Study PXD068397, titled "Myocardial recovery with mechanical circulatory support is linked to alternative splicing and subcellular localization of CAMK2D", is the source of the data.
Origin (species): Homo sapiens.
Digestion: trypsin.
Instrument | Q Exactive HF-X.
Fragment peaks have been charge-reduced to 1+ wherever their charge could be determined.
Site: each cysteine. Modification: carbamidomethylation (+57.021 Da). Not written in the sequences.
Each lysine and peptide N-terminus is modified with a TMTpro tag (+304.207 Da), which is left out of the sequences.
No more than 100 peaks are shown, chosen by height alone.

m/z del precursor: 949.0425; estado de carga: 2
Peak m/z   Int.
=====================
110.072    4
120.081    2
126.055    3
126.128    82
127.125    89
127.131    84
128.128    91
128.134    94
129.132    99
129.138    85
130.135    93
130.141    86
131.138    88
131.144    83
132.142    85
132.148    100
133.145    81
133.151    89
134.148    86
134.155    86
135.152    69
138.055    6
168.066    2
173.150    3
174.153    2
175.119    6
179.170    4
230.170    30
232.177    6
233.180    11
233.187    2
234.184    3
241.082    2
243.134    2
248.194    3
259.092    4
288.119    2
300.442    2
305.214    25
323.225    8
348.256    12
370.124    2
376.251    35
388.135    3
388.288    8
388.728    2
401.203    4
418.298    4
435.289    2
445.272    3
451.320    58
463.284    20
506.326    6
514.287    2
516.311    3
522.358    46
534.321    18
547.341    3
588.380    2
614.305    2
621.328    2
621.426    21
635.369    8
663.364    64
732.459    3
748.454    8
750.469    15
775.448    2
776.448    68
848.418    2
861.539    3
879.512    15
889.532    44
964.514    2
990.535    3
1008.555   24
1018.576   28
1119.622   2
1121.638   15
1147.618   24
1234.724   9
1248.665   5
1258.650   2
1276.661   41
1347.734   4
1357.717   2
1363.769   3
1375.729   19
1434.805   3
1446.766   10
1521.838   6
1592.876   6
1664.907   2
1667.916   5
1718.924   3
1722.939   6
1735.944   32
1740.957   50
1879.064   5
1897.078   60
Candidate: ASAELIEEEVAK (very strong, 99%)
PTMs: only the fixed ones | Chemical formula: C71[13C]14H143N15[15N]4O28 | Monoisotopic mass: 1896.0701 Da | Share of listed intensity explained: 91% | Bond coverage: 11 of 11 | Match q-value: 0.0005 | Source protein: Histidine--tRNA ligase, cytoplasmic (HARS1, P12081) | Protein's organism: Homo sapiens | Order not shown by the fragments: none
Peaks accounted for: 451.320 [y(1)]; 522.358 [y(2)]; 621.426 [y(3)]; 750.469 [y(4)]; 879.512 [y(5)]; 1008.555 [y(6)]; 1121.638 [y(7)]; 1234.724 [y(8)]; 1363.769 [y(9)]; 1434.805 [y(10)]; 1521.838 [y(11)]; 376.251 [b(1)]; 463.284 [b(2)]; 534.321 [b(3)]; 663.364 [b(4)]; 776.448 [b(5)]; 889.532 [b(6)]; 1018.576 [b(7)]; 1147.618 [b(8)]; 1276.661 [b(9)]; 1375.729 [b(10)]; 1446.766 [b(11)]; 732.459 [y(4)-18]; 990.535 [y(6)-18]; 445.272 [b(2)-18]; 516.311 [b(3)-18]; 1258.650 [b(9)-18]; 1357.717 [b(10)-18]; 348.256 [a(1)]; 435.289 [a(2)]; 506.326 [a(3)]; 635.369 [a(4)]; 748.454 [a(5)]; 861.539 [a(6)]; 1119.622 [a(8)]; 1248.665 [a(9)]; 1347.734 [a(10)]; 1897.078 [prec]; 241.082 [EE-18 internal]; 243.134 [EL internal]; 259.092 [EE internal]; 288.119 [SAE internal]; 370.124 [EEE-18 internal]; 388.135 [EEE internal]; 401.203 [SAEL internal]; 305.214 [whole tag]; 126.128 [tag reporter]; 127.125 [tag reporter]; 127.131 [tag reporter]; 128.128 [tag reporter]; 128.134 [tag reporter]; 129.132 [tag reporter]; 129.138 [tag reporter]; 130.135 [tag reporter]; 130.141 [tag reporter]; 131.138 [tag reporter]; 131.144 [tag reporter]; 132.142 [tag reporter]; 132.148 [tag reporter]; 133.145 [tag reporter]; 133.151 [tag reporter]; 134.148 [tag reporter]; 134.155 [tag reporter]; 135.152 [tag reporter]